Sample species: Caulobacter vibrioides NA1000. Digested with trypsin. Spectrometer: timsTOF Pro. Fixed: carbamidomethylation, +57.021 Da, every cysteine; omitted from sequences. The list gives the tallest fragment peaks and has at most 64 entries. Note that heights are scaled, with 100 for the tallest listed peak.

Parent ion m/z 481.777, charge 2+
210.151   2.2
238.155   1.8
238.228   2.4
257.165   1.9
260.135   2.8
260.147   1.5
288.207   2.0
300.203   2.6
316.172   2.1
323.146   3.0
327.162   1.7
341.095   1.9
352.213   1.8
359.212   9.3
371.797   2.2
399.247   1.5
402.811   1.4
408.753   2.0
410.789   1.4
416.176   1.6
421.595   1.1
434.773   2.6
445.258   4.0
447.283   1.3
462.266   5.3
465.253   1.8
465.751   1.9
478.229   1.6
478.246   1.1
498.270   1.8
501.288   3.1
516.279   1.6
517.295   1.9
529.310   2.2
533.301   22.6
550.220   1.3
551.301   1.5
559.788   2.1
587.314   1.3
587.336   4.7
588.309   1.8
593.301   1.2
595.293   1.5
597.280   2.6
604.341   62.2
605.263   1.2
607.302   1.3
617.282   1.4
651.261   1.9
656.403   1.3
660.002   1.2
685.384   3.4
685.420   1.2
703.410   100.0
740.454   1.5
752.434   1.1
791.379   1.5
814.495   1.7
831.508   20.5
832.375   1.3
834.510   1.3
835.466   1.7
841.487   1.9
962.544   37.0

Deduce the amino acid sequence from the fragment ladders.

The uncharged mass of the precursor at m/z 481.777 (2+) is 961.539 Da.

y series from the C-terminal end, starting value H2O + H+ (19.018):
y2 288.207: +269.189 = a gap that could be L/I + R
y4 462.266: +174.059 = tentatively S + S
y5 533.301: +71.035 = A
y6 604.341: +71.040 = A
y7 703.410: +99.069 = V
y8 831.508: +128.098 = K
Subtract the last y ion from the whole peptide (MH+): 131.04 = M

b series, read from the N-terminus, beginning at a proton (1.007):
b2 260.147: +259.140 = a gap that could be K + M
b3 359.212: +99.065 = V
b5 501.288: +142.076 = tentatively A + A
b6 588.309: +87.021 = S
Interval from the last b ion to the full peptide (MH+ less H2O): 356.23 = unidentified residues

Between the cleavages of b 588.309 and y 288.207, by the precursor mass: 87.04 = S

These singly charged ions give only part of the sequence: MKVAASS(269.189 Da).

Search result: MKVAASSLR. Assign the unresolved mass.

269.189 Da is LR, whose residues add up to 269.185.
Total: 961.538 Da calculated, 961.539 Da from the precursor.

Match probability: 0.99
Assignments: 703.410 [y7], 604.341 [y6], 962.544 [prec], 533.301 [y5], 831.508 [y8], 359.212 [b3], 462.266 [y4], 501.288 [b5], 288.207 [y2], 588.309 [b6], 352.213 [y7²⁺], 516.279 [y5-NH3], 260.147 [b2], 587.314 [y6-NH3]